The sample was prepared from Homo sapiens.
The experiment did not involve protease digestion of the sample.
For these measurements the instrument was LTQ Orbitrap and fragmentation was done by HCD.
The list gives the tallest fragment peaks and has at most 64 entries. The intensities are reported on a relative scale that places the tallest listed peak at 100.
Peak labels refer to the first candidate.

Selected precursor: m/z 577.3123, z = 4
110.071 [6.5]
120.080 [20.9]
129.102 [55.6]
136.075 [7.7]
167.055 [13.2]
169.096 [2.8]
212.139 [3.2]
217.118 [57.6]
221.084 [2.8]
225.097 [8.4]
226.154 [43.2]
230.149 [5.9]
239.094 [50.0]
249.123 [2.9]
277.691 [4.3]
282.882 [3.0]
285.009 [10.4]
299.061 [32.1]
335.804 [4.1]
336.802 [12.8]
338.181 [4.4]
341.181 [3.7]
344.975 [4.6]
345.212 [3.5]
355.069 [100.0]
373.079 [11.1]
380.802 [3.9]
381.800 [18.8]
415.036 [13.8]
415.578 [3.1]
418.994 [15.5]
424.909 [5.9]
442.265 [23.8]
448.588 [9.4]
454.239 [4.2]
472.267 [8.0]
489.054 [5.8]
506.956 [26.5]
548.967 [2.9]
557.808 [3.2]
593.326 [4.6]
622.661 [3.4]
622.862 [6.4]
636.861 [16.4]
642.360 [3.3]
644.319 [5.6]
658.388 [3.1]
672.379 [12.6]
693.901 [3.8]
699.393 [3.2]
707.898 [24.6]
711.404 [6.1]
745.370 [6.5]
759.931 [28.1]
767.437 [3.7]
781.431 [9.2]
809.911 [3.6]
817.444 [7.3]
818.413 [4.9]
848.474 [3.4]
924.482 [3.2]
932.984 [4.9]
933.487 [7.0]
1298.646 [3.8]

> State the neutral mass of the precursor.
(m/z − 1.00728) × 4 = 2305.220 Da.

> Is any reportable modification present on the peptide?
No modification to report.

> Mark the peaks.
y2+ +PT: 217.118
y3+ +K: 345.212
y4+ +P: 442.265
y6+ +SD: 644.319
y7+ +T: 745.370
b2+ +TK: 230.149
b4+ +SH: 454.239
b11++: 636.861
b11+++: 424.909
b12++ +A: 672.379
b12+++: 448.588
b13++ +A: 707.898
b13+++: 472.267
b14++ +F: 781.431
b17++ +TSD: 932.984
b2-H2O+: 212.139
int SHI: 338.181
int DPK: 341.181
imm H: 110.071
imm F: 120.080
b17++ 13C: 933.487

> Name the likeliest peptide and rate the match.
TKSHIEIIRGHAAFTSDPKPT - confident

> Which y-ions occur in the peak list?
y2, y3, y4, y6 and y7.